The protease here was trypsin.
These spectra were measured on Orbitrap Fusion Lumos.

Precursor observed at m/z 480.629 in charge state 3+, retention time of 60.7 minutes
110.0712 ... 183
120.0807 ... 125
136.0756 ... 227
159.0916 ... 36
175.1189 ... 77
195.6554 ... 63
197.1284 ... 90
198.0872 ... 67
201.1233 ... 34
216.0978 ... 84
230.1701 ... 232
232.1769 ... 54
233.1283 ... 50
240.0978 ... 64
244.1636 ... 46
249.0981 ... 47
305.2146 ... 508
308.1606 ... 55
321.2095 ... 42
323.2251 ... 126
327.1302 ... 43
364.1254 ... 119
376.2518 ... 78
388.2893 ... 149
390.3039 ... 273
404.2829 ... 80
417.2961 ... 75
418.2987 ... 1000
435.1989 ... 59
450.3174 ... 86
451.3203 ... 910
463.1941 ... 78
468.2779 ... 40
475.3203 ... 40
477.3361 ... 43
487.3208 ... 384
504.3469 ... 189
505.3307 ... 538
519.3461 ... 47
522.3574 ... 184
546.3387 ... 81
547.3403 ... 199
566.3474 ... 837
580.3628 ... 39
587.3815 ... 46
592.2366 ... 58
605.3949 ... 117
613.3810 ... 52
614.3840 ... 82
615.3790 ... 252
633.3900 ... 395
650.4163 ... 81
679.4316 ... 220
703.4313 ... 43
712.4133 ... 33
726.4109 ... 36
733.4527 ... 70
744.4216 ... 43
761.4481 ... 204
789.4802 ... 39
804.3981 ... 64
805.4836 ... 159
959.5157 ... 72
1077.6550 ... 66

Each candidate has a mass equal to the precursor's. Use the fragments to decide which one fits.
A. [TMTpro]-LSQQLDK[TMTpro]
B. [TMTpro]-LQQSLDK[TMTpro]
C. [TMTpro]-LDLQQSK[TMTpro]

Option A. The b and y ion matches total 8 for A, 5 for B and 2 for C.

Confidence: secure
Matched peaks:
ion	m/z
b1	418.2987
y1	451.3203
y2	566.3474
b2	505.3307
intact tag	305.2146
b3	633.3900
b2-H2O	487.3208
a1	390.3039
b3-H2O	615.3790
y3	679.4316
b4	761.4481
a3	605.3949
internal SQ	216.0978
a4	733.4527
internal SQ-H2O	198.0872
a2	477.3361
b4-NH3	744.4216
y5 2+	468.2779
y4-H2O	789.4802